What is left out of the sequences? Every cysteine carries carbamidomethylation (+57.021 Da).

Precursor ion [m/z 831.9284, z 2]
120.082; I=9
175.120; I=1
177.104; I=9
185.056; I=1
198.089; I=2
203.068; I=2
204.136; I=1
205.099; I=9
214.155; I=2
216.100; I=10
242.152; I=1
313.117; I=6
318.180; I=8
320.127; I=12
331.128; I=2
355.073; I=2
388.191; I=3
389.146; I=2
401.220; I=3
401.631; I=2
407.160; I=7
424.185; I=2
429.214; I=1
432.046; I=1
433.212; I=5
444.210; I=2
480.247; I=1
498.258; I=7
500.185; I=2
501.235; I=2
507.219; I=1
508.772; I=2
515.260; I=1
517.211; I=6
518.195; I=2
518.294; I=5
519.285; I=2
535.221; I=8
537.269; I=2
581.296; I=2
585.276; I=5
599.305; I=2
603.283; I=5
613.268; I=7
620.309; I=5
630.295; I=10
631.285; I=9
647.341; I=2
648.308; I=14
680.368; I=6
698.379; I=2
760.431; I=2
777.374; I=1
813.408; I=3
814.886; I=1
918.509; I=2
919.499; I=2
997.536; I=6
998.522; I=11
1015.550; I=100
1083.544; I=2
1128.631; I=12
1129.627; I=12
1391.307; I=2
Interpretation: GFDSQLPGTLETVNGK
Estimated confidence: 99%
Mods: none; Molecular formula: C72H115N19O26; Calculated mass: 1661.8261 Da; Share of listed intensity explained: 80%; Species: Homo sapiens; Observed mass: 1661.842 Da; Residues whose order the peaks leave open: G1-F2, P7-T9, T12-V13, G15-K16
Peak annotations:
204.14,y2 +GK
318.18,y3 +N
518.29,y5 +TV
647.34,y6 +E
760.43,y7 +L
1015.55,y10 +PGT
1128.63,y11 +L
205.10,b2 +GF
320.13,b3 +D
407.16,b4 +S
535.22,b5 +Q
648.31,b6 +L
997.54,y10-H2O
998.52,y10-NH3
389.15,b4-H2O
517.21,b5-H2O
518.20,b5-NH3
630.30,b6-H2O
631.29,b6-NH3
177.10,a2
620.31,a6
185.06,int. DS-H2O
198.09,int. SQ-H2O
203.07,int. DS
214.16,int. QL-CO
216.10,int. SQ
242.15,int. QL
313.12,int. DSQ-H2O
331.13,int. DSQ
444.21,int. DSQL
498.26,int. PGTLE
599.31,int. PGTLET
120.08,immonium F
1129.63,y11 M+1

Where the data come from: organism=Homo sapiens. Fragmentation technique: HCD.